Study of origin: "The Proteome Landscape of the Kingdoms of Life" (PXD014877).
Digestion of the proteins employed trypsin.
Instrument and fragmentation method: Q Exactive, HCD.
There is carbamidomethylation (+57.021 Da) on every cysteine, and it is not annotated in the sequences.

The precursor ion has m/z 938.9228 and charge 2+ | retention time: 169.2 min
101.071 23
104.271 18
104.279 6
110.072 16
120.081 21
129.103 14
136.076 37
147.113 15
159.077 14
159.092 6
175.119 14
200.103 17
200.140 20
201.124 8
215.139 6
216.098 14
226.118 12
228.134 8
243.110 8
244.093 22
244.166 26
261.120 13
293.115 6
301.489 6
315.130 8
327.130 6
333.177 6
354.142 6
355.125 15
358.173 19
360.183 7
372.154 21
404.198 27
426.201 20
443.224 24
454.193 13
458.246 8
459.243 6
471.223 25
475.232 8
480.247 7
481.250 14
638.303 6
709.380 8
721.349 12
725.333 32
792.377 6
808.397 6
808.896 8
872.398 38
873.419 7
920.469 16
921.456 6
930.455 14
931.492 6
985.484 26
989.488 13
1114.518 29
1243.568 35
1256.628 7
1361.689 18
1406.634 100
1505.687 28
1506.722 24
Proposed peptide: GDAQVYEELFSYACPK 99%
Modifications: only the fixed ones
Chemical formula: C84H121N19O28S
Mass error: -2.1 ppm
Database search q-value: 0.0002
Organism: Gallus gallus
Order not shown by the fragments: G1-A3
Peak assignments:
101.071 imm(Q)
120.081 imm(F)
129.103 y1-H2O
136.076 imm(Y)
147.113 y1
200.103 int(AQ)
200.140 int(QV-CO)
216.098 a3
228.134 int(QV)
244.093 b3
244.166 y2
293.115 int(YE)
315.130 int(DAQ)
354.142 b4-H2O
355.125 b4-NH3
372.154 b4
404.198 y3
443.224 a5
454.193 b5-NH3
471.223 b5
475.232 y4
638.303 y5
725.333 y6
872.398 y7
985.484 y8
1114.518 y9
1243.568 y10
1406.634 y11
1505.687 y12